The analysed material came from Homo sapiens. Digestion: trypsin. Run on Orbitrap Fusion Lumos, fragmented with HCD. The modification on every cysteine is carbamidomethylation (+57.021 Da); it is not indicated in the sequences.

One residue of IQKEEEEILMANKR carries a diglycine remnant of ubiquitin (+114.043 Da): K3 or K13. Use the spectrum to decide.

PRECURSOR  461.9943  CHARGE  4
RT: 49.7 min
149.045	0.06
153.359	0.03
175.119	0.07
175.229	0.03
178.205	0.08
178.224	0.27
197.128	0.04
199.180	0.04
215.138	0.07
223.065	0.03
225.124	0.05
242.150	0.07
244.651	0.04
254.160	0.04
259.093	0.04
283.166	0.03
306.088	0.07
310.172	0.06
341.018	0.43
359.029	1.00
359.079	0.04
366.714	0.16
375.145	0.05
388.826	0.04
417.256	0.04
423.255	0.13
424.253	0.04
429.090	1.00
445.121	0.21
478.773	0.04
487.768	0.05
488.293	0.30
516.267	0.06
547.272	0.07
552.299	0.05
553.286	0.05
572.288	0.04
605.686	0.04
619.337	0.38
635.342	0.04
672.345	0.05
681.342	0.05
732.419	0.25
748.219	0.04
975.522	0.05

It is K3, and not K13, that fits y4 at 488.293, y5 at 619.337 and y6 at 732.419. The site is K3, and the peptide is written IQK(gg)EEEEILMANKR.

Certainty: very strong
Marked peaks:
619.34 → y5
488.29 → y4
732.42 → y6
366.71 → y6++
423.26 → y7++
175.12 → y1
242.15 → b2
310.17 → y5++
552.30 → y9++
225.12 → b2-NH3
681.34 → y11++
417.26 → y3
478.77 → y8-H2O++
244.65 → y4++